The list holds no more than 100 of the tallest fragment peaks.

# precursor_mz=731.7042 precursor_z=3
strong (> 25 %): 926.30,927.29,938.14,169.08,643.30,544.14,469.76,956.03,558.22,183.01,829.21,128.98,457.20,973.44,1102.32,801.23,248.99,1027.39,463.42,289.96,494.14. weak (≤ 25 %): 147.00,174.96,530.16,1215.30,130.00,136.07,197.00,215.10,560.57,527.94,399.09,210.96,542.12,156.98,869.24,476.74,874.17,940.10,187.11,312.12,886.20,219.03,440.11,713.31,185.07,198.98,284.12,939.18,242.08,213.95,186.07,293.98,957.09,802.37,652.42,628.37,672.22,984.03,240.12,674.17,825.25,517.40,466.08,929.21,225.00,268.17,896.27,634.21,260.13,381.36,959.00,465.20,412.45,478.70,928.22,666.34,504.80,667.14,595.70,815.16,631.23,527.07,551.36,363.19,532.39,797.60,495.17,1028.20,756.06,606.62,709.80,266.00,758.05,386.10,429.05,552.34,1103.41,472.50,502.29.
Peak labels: 174.96 is y1 +R | 457.20 is y4 +PAN | 544.14 is y5 +S | 643.30 is y6 +V | 829.21 is y8 +VS | 926.30 is y9 +P | 1027.39 is y10 +T | 429.05 is b4 | 215.10 is b4++ | 558.22 is b5 +E | 756.06 is b7 +PT | 869.24 is b8 +I | 956.03 is b9 +S | 478.70 is b9++ | 634.21 is b12++ +PLT | 825.25 is b16++ | 156.98 is y1-H2O | 440.11 is y4-NH3 | 527.07 is b10++ or y5-NH3 | 927.29 is y9 M+1 | 957.09 is b9 M+1 | 1028.20 is y10 M+1
Interpretation: M[Oxidation]GSHEPTISPLTPVSVSPANR - almost certain
Theoretical neutral mass: 2192.0896 Da
Intensity explained: 30%
Bond coverage: 12 of 20
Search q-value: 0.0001
From protein: Aquaporin-7 (AQP7, O14520)
Protein positions: 304-324
Observed mass: 2192.091 Da
Order not fixed by the main ion series: M1-H4, P6-T7, P10-L11, V14-S15, P18-N20

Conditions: Sample from Homo sapiens. Recorded for this sample: run type: fraction series; material: subcutaneous adipose tissue; fraction: gel slice 1. The proteins underwent trypsin digestion. Mass spectrometer: Orbitrap Fusion Lumos. Fragment tolerance: 0.5 m/z.